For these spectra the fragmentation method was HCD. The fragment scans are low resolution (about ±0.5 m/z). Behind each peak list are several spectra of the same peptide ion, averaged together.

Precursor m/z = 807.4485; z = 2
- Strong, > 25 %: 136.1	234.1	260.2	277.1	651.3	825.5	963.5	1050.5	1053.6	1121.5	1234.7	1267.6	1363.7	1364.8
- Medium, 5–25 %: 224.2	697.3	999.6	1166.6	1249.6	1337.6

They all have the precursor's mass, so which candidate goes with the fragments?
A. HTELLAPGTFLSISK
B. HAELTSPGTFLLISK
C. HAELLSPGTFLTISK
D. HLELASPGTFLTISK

Option D.

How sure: 0.99
Matched peaks:
* 234.1 = y(2)+
* 651.3 = b(6)+
* 963.5 = y(9)+
* 1050.5 = y(10)+
* 1053.6 = b(10)+
* 1121.5 = y(11)+
* 1166.6 = b(11)+
* 1234.7 = y(12)+
* 1249.6 = b(12)-H2O+
* 1267.6 = b(12)+
* 1363.7 = y(13)+
* 1364.8 = y(13)+ 13C